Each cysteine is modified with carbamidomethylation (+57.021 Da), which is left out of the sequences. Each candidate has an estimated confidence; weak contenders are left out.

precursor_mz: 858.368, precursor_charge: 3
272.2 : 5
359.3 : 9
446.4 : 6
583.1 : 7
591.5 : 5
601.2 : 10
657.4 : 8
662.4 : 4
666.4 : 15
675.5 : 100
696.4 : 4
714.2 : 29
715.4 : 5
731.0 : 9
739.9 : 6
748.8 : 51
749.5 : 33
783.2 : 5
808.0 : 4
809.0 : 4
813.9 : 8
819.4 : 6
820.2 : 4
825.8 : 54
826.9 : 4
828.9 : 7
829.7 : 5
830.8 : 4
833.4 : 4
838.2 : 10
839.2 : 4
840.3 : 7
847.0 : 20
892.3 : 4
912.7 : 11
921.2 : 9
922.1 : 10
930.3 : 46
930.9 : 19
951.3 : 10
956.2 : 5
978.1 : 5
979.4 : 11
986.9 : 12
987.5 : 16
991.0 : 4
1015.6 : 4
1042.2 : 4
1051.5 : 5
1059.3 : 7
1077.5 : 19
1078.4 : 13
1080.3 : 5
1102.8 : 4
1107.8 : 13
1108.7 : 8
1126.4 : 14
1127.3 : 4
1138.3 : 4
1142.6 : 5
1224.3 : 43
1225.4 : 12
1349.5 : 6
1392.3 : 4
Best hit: EDDLQLS(ph)PVFPATESDSSESSPR 0.99
Mods: phosphorylation on S7
Formula: C104H162N27O47P
Calculated mass: 2572.0854 Da
Backbone bonds with an ion: 12 of 22
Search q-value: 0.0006
Protein's organism: Arabidopsis thaliana
Fragment assignments:
272.2 : 5 y2
359.3 : 9 y3
446.4 : 6 ?
583.1 : 7 ?
591.5 : 5 y11++
601.2 : 10 b5
657.4 : 8 ?
662.4 : 4 y6
666.4 : 15 y13-H2O++
675.5 : 100 y13++
696.4 : 4 ?
714.2 : 29 b6
715.4 : 5 ?
731.0 : 9 ?
739.9 : 6 ?
748.8 : 51 y14++
749.5 : 33 y7
783.2 : 5 b7-H3PO4
808.0 : 4 ?
809.0 : 4 ?
813.9 : 8 ?
819.4 : 6 ?
820.2 : 4 ?
825.8 : 54 precursor-H3PO4+++
826.9 : 4 ?
828.9 : 7 ?
829.7 : 5 ?
830.8 : 4 ?
833.4 : 4 ?
838.2 : 10 y16-H2O++ or y16-NH3++
839.2 : 4 ?
840.3 : 7 ?
847.0 : 20 y16++
892.3 : 4 ?
912.7 : 11 b16++
921.2 : 9 ?
922.1 : 10 ?
930.3 : 46 y17++
930.9 : 19 ?
951.3 : 10 y9
956.2 : 5 ?
978.1 : 5 ?
979.4 : 11 b9-H3PO4
986.9 : 12 y18++
987.5 : 16 ?
991.0 : 4 b18-H2O++
1015.6 : 4 b19-H3PO4++
1042.2 : 4 ?
1051.5 : 5 ?
1059.3 : 7 ?
1077.5 : 19 b9
1078.4 : 13 b9 isotope
1080.3 : 5 y10
1102.8 : 4 ?
1107.8 : 13 b20++ or y20++
1108.7 : 8 ?
1126.4 : 14 b10-H3PO4
1127.3 : 4 b10-H3PO4 isotope
1138.3 : 4 ?
1142.6 : 5 ?
1224.3 : 43 b10
1225.4 : 12 b10 isotope
1349.5 : 6 y13
1392.3 : 4 ?

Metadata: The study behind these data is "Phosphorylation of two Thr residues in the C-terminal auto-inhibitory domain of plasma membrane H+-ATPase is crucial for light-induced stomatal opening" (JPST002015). Organism(s): Arabidopsis thaliana. Recorded for this sample: material: guard cell protoplasts; extract: phosphopeptides (HAMMOC enrichment). The digest was prepared with trypsin. Instrument of acquisition: LTQ Orbitrap. MS2 resolution: low (0.5 m/z tolerance).